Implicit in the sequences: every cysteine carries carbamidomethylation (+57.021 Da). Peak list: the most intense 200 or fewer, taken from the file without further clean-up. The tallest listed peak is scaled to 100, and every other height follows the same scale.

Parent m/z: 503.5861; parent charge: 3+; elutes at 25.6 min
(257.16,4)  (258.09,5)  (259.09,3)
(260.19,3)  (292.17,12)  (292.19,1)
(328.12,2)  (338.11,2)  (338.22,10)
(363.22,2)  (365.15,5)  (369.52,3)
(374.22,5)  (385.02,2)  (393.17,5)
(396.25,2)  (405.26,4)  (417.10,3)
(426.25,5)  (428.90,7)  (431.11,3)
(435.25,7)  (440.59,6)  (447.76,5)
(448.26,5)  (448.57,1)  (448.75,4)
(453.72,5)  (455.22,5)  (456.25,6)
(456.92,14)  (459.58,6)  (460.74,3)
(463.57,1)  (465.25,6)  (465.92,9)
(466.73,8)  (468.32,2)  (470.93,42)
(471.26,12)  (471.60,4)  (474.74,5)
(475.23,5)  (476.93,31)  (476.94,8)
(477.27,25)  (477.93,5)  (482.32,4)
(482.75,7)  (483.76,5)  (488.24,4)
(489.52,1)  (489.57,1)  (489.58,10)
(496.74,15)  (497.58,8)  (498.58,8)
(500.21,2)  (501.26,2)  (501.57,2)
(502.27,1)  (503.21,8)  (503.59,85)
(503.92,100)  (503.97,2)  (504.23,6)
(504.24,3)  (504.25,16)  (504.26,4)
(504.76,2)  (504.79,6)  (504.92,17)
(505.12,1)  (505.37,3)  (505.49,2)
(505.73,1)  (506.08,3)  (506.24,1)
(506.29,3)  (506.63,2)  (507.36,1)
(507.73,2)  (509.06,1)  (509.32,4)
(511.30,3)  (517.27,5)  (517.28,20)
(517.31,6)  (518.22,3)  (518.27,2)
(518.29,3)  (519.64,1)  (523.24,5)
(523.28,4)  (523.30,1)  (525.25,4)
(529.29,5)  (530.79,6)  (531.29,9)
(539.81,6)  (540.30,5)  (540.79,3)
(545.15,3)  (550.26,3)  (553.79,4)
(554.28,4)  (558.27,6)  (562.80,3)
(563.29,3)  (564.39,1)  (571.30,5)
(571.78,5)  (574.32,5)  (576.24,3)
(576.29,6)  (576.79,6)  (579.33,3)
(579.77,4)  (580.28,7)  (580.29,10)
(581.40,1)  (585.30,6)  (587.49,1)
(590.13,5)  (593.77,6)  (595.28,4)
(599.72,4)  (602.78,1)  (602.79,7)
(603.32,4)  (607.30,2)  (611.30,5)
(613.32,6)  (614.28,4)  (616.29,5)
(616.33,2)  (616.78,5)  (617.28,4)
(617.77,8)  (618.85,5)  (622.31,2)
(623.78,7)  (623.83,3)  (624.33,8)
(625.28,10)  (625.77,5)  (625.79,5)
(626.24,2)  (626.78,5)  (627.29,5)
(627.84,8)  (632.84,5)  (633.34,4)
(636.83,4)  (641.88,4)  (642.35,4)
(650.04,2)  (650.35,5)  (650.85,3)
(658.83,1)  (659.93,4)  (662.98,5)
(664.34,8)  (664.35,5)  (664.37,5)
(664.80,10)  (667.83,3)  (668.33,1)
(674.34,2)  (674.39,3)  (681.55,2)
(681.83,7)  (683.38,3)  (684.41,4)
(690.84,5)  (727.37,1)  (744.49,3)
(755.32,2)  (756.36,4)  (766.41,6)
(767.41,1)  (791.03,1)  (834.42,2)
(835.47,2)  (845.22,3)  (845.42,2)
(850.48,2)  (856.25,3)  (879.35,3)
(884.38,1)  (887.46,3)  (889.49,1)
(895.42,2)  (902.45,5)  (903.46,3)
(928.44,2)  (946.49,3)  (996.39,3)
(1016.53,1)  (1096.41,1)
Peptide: RRT[+79.9663]IHTFPCLK, probability 70%; RRTIHT[+79.9663]FPCLK, probability 25%
The fragments leave the site open.
From protein: Cerebellar degeneration-related protein 2-like (CDR2L, Q86X02)
Measured neutral mass: 1507.736 Da
Labelled peaks (best match):
260.19	y2
374.22	b6-H3PO4²⁺
396.25	b3-H3PO4
447.76	b7-H3PO4²⁺
448.26	b7-H3PO4²⁺+i
470.93	precursor-H3PO4³⁺
471.26	precursor-H3PO4³⁺+i
471.60	precursor-H3PO4³⁺+2i
488.24	b7-NH3²⁺
496.74	b7²⁺
497.58	precursor-H2O³⁺
503.59	precursor³⁺
503.92	precursor³⁺+i
509.32	b4-H3PO4
517.28	y4
576.29	b9-H3PO4²⁺
576.79	b9-H3PO4²⁺+i
607.30	b4
616.29	b9-H2O²⁺
616.78	b9-NH3²⁺
617.28	b9-NH3²⁺+i
625.28	b9²⁺
625.79	b9²⁺+i
627.84	y10-H3PO4²⁺
632.84	b10-H3PO4²⁺
633.34	b10-H3PO4²⁺+i
664.35	y5
667.83	y10-H2O²⁺
668.33	y10-H2O²⁺+i
681.83	b10²⁺
845.42	b6
902.45	y7
903.46	y7+i

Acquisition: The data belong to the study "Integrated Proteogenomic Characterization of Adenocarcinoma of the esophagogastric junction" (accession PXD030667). The sample comes from Homo sapiens. Digestion: trypsin. The instrument in this experiment was autoflex.